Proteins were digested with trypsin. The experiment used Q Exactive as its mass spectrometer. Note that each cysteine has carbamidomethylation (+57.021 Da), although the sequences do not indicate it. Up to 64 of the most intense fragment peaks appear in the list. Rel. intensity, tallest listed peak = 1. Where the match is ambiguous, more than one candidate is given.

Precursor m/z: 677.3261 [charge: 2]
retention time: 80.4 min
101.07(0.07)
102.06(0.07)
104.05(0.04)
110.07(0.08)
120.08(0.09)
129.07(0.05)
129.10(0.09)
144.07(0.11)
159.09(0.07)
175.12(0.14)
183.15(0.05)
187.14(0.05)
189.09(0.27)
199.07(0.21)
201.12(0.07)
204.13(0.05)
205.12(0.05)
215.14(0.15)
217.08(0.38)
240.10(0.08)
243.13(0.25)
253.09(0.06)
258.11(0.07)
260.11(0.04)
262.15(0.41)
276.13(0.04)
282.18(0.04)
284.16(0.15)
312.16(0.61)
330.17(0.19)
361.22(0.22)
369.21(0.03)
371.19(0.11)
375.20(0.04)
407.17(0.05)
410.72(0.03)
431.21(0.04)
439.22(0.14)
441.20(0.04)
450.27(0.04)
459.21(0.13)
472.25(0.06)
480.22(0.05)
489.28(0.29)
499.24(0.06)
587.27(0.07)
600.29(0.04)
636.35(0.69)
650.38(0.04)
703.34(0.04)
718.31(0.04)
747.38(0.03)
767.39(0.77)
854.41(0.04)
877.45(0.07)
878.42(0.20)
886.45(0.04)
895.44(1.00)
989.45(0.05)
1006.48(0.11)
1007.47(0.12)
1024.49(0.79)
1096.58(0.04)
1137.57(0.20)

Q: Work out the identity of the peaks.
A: y1+ = 175.12; y2+ = 262.15; y3+ = 361.22; y4+ = 489.28; y5+ = 636.35; y6+ = 767.39; y7+ = 895.44; y8+ = 1024.49; y9+ = 1137.57; b2+ = 217.08; b3+ = 330.17; b4+ = 459.21; b5+ = 587.27; b6+ = 718.31; y4-NH3+ = 472.25; y7-NH3+ = 878.42; y7-H2O++ = 439.22; y8-H2O+ = 1006.48; y8-NH3+ = 1007.47; b2-H2O+ = 199.07; b3-H2O+ = 312.16; b4-H2O+ = 441.20; a2+ = 189.09; a4+ = 431.21; int(TL-CO) = 187.14; int(TL) = 215.14; int(EQ-H2O) = 240.10; int(LE) = 243.13; int(EQ) = 258.11; int(QM) = 260.11; int(FQ) = 276.13; int(LEQ) = 371.19; int(FQV) = 375.20; int(QMF) = 407.17; immonium Q = 101.07; immonium E = 102.06; immonium M = 104.05; immonium F = 120.08

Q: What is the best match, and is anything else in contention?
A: DTLEQMFQVSR (prob. 99%)

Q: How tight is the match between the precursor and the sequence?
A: The calculated value is m/z 677.3270, and the resulting error is -1.3 ppm.

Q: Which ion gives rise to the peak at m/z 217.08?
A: Peak m/z 217.08 -> b2+: the first 2 residues (DT), charge 1+.